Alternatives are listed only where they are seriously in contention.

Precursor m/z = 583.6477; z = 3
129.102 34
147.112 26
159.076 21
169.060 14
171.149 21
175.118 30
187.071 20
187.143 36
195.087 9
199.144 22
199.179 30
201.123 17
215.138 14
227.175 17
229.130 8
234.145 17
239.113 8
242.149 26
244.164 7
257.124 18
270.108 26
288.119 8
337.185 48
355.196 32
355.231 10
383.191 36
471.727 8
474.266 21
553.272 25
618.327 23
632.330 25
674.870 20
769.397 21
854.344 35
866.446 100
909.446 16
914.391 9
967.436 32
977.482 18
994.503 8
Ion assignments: 147.112 y1, 234.145 y2, 632.330 y7, 769.397 y8, 866.446 y9, 994.503 y10, 618.327 y12 2+, 674.870 y13 2+, 187.071 b2, 288.119 b3, 129.102 y1-H2O, 977.482 y10-NH3, 553.272 y11-NH3 2+, 169.060 b2-H2O, 270.108 b3-H2O, 383.191 b4-H2O, 159.076 a2, 187.143 int. TI-CO, 195.087 int. HG, 199.179 int. IL-CO, 215.138 int. TI, 227.175 int. IL, 229.130 int. QQ-CO, 242.149 int. IQ, 257.124 int. QQ, 355.231 int. LIQ
Sequence: EGTILIQQPHGAAQASK (confidence 99%)
Mods: none | Chemical formula: C75H125N23O25 | Explained intensity: 67% | Backbone bonds with an ion: 10 of 16 | Source protein: RING finger protein ETP1 (ETP1, P38748) | Neutral mass: 1747.921 Da | Order not shown by the fragments: E1-G2, I6-Q7, G11-A15

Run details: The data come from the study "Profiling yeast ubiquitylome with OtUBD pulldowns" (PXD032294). This one is from Saccharomyces cerevisiae. Sample conditions: material: whole cell lysate, affinity pulldown eluate; medium: YPD; time: mid-exponential phase. The peptides result from digestion with trypsin. Mass spectrometer: Q Exactive.